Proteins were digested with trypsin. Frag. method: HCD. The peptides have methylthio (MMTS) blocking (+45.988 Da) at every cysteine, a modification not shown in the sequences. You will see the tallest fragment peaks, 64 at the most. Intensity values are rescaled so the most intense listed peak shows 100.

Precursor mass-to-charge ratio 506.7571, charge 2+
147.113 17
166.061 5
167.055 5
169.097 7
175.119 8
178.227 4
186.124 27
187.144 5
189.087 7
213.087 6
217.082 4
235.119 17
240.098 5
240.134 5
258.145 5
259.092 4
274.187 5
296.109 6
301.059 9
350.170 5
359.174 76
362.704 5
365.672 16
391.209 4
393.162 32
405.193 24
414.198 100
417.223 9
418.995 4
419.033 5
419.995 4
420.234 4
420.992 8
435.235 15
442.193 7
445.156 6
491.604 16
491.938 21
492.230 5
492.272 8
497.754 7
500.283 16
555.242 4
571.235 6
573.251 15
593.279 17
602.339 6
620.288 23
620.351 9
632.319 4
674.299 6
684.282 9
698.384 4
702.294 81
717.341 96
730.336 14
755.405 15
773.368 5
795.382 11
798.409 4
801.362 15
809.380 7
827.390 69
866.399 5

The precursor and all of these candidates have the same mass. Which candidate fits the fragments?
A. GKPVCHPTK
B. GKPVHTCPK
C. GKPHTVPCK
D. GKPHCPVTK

Answer: C

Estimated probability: 99%
Interpreted peaks: {"414.198": "y7 2+", "827.390": "y7", "393.162": "y3", "186.124": "b2", "405.193": "y7-H2O 2+", "593.279": "y5", "147.113": "y1", "365.672": "y6 2+", "435.235": "int. PHTV", "730.336": "y6", "620.351": "b6", "497.754": "precursor-H2O 2+", "809.380": "y7-H2O", "169.097": "b2-NH3", "296.109": "y2", "602.339": "b6-H2O", "492.230": "y4", "866.399": "b8", "420.234": "b4"}